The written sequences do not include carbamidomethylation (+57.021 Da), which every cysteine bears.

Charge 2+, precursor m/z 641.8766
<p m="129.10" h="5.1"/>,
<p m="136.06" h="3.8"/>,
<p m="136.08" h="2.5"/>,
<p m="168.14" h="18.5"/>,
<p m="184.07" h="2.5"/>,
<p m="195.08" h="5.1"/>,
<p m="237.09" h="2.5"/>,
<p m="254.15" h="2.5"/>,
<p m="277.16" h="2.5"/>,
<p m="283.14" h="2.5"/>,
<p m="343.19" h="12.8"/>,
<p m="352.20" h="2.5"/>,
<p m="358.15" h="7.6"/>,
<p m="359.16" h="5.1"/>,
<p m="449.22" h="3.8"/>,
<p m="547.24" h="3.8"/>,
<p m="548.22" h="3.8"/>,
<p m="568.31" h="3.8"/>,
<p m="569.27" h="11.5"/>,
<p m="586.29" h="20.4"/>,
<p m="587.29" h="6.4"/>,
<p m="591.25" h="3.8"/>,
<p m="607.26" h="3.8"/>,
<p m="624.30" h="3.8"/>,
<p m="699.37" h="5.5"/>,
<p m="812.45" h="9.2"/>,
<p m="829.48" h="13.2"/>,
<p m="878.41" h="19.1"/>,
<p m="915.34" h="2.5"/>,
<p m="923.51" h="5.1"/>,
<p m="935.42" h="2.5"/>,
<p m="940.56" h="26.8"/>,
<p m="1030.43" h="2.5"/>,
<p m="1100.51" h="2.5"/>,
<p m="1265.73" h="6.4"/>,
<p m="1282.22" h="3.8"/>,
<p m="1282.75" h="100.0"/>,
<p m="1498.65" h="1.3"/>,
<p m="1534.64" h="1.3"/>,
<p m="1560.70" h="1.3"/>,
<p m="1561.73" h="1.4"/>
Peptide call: RSGLGDILKPLN
Assignment confidence: leaning, 75%
Not ruled out: anything else, doubtful, 25%
Fragment assignments:
<p m="129.10" h="5.1"/> [?],
<p m="136.06" h="3.8"/> [?],
<p m="136.08" h="2.5"/> [?],
<p m="168.14" h="18.5"/> [?],
<p m="184.07" h="2.5"/> [?],
<p m="195.08" h="5.1"/> [?],
<p m="237.09" h="2.5"/> [?],
<p m="254.15" h="2.5"/> [?],
<p m="277.16" h="2.5"/> [?],
<p m="283.14" h="2.5"/> [?],
<p m="343.19" h="12.8"/> [y(3)],
<p m="352.20" h="2.5"/> [?],
<p m="358.15" h="7.6"/> [?],
<p m="359.16" h="5.1"/> [?],
<p m="449.22" h="3.8"/> [?],
<p m="547.24" h="3.8"/> [?],
<p m="548.22" h="3.8"/> [?],
<p m="568.31" h="3.8"/> [?],
<p m="569.27" h="11.5"/> [b(6)-NH3],
<p m="586.29" h="20.4"/> [b(6)],
<p m="587.29" h="6.4"/> [?],
<p m="591.25" h="3.8"/> [?],
<p m="607.26" h="3.8"/> [?],
<p m="624.30" h="3.8"/> [?],
<p m="699.37" h="5.5"/> [b(7)],
<p m="812.45" h="9.2"/> [b(8)],
<p m="829.48" h="13.2"/> [?],
<p m="878.41" h="19.1"/> [?],
<p m="915.34" h="2.5"/> [?],
<p m="923.51" h="5.1"/> [?],
<p m="935.42" h="2.5"/> [?],
<p m="940.56" h="26.8"/> [b(9)],
<p m="1030.43" h="2.5"/> [?],
<p m="1100.51" h="2.5"/> [?],
<p m="1265.73" h="6.4"/> [?],
<p m="1282.22" h="3.8"/> [?],
<p m="1282.75" h="100.0"/> [?],
<p m="1498.65" h="1.3"/> [?],
<p m="1534.64" h="1.3"/> [?],
<p m="1560.70" h="1.3"/> [?],
<p m="1561.73" h="1.4"/> [?]

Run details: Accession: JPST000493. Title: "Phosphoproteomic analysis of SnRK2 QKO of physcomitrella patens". Cleaved with trypsin. Instrument of acquisition: TripleTOF 5600.